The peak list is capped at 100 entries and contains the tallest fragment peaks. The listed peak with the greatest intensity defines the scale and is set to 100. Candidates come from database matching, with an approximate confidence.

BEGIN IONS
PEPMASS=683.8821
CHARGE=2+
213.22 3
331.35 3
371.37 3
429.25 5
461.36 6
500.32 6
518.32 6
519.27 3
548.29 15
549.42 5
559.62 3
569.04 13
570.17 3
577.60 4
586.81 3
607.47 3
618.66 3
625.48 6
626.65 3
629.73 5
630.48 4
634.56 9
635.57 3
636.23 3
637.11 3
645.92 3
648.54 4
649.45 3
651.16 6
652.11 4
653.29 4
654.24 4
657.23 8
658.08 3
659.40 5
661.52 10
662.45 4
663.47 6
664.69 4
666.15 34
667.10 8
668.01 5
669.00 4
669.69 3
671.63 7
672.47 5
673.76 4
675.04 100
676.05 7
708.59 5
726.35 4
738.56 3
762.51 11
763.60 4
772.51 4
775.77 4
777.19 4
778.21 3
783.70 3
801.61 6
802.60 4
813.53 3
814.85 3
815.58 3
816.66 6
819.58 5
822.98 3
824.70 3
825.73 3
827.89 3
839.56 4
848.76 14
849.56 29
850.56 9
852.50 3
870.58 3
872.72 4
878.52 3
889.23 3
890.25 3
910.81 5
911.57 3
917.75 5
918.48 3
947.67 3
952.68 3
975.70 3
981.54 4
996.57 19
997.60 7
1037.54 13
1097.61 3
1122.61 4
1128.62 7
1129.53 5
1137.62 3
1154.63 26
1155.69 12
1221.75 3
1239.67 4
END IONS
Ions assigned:
mz,ion
461.36,y4
548.29,y5 +S
661.52,y6 +I
762.51,y7 +T
849.56,y8 +S
996.57,y9 +F
1097.61,y10 +T
1154.63,y11 +G
634.56,y12++ +L
213.22,b2 +VL
518.32,b5 +GTF
819.58,b8 +STI
1137.62,y11-NH3
569.04,y11-H2O++
500.32,b5-H2O
675.04,prec-H2O++
519.27,b5 M+1
662.45,y6 M+1
763.60,y7 M+1
850.56,y8 M+1
997.60,y9 M+1
1155.69,y11 M+1
Plausible peptides:
1. VLGTFSTISNTVK (confidence 99%)
Mods: none; Theoretical neutral mass: 1365.7504 Da; Precursor mass error: -0.5 ppm; Explained intensity: 46%; Bond coverage: 9 of 12; Precursor neutral mass: 1365.750 Da

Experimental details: Taxon: Magallana gigas. Recorded for this sample: material: gill mitochondria; extract: phosphoprotein-enriched mitochondrial proteins. Digest: trypsin. Fragment tolerance: 0.5 m/z.